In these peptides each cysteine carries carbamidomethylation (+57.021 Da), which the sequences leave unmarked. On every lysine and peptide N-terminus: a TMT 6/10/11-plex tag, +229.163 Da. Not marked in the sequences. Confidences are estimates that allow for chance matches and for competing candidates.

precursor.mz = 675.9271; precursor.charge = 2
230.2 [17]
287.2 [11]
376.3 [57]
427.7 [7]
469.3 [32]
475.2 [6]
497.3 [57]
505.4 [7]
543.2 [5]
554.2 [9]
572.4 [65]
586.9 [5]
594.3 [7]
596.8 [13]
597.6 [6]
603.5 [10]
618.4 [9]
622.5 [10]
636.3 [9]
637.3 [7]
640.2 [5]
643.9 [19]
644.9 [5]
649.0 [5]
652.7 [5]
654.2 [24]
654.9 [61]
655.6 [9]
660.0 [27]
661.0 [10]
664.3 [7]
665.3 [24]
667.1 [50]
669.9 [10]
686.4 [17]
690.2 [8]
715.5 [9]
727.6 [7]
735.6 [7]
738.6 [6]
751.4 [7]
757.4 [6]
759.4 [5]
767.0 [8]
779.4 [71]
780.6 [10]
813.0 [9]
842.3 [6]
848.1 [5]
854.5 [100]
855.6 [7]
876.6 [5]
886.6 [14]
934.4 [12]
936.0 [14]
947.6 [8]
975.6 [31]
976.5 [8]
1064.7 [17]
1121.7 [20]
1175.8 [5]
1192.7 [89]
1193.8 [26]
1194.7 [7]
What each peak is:
  287.2 b_1
  376.3 y_1
  427.7 y_6^2
  469.3 a_3
  475.2 y_2
  497.3 b_3
  572.4 y_3
  594.3 b_4
  665.3 b_5
  667.1 precursor-18^2
  686.4 y_4
  751.4 a_6
  757.4 y_5
  779.4 b_6
  780.6 b_6 13C
  854.5 y_6
  855.6 y_6 13C
  876.6 b_7
  947.6 a_8
  975.6 b_8
  976.5 b_8 13C
  1064.7 y_8
Candidate peptides: {"GPLPANPVK": "almost certain"}
Molecular formula: C57[13C]8H109N13[15N]2O15; Precursor error: -3.0 ppm; Share of listed intensity explained: 52%; Cleavages seen: 7 of 8; Measured neutral mass: 1349.840 Da; Termini: one end was not made by the enzyme; Residues whose order the peaks leave open: P2-L3

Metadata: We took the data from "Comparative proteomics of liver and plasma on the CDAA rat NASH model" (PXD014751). The sample derives from Rattus norvegicus. The sample: strain: Han Wistar (RjHan:WI); time: 12 weeks on diet; diet: CDAA and CSAA animals mixed in one TMT plex. Proteolysis: trypsin. How were the spectra acquired? On Orbitrap Fusion Lumos, using CID. Fragment masses are of low resolution, good to about 0.5 m/z.